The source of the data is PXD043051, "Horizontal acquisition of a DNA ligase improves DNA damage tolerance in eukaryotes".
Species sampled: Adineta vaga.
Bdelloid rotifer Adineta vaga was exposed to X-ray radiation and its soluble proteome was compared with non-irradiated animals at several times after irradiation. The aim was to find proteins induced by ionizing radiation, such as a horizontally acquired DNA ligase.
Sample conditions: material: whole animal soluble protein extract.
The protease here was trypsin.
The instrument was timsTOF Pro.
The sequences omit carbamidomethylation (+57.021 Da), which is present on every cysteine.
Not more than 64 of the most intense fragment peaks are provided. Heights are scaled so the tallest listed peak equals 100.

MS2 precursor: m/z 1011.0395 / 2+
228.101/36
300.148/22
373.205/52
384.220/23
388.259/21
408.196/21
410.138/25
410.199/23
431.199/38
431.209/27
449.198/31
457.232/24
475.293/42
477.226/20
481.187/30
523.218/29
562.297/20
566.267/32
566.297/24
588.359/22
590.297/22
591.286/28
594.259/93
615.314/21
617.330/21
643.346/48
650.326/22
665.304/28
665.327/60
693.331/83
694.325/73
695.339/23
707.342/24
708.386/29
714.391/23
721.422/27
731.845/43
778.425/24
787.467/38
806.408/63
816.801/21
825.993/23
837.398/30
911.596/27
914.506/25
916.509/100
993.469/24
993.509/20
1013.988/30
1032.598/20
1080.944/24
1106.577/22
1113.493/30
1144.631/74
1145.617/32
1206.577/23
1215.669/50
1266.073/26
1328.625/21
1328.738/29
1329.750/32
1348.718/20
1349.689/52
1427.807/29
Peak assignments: 388.259 is y3, 475.293 is y4, 787.467 is y7, 916.509 is y8, 1144.631 is y10, 1215.669 is y11, 1328.738 is y12, 1427.807 is y13, 410.138 is b3, 523.218 is b4, 594.259 is b5, 693.331 is b6, 806.408 is b7, 566.267 is a5, 431.199 is int DMLA, 1329.750 is y12 isotope
Proposed peptide: YDMLAVLADIELAQSIQK, confident, 99%
Modifications: none; Molecular formula: C90H149N21O29S; Share of listed intensity explained: 36%; Observed mass: 2020.064 Da; Residues whose order the peaks leave open: Y1-M3, D9-I10, L12-Q14, I16-K18